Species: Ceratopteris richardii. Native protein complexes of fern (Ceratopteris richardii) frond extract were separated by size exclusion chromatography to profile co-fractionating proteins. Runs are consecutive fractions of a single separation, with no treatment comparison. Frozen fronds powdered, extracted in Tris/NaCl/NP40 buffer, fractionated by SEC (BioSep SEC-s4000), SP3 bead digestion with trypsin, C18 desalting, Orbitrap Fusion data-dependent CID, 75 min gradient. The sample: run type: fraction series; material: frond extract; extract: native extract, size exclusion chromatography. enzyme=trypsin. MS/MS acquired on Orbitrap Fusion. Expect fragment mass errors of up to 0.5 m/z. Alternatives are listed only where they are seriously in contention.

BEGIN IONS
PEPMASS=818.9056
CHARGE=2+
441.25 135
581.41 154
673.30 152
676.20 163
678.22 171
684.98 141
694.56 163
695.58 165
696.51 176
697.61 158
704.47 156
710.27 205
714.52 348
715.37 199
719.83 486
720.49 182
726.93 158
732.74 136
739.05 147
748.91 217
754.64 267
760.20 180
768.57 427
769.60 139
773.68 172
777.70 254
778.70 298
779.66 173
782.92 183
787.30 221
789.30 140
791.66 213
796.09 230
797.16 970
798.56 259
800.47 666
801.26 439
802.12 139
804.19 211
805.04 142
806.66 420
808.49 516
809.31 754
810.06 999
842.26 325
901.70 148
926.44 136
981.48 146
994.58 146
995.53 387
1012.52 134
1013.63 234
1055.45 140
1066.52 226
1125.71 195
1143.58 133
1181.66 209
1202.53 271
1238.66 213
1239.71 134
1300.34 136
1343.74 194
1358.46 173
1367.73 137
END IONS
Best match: TPAGEDEKEVSSLFK
Estimated confidence: near certain, 99%
Molecular formula: C71H113N17O27; Precursor error: -1.5 ppm; Backbone bonds with an ion: 9 of 14; Residues the ladder does not order: G4-E5, E7-K8, E9-V10, S12-L13, F14-K15
Peak annotations:
581.41,y5
719.83,y13(2+)
768.57,y14(2+)
809.31,y7
810.06,prec-H2O(2+)
1066.52,y9
1143.58,b11
1181.66,y10
1343.74,b13
1367.73,y12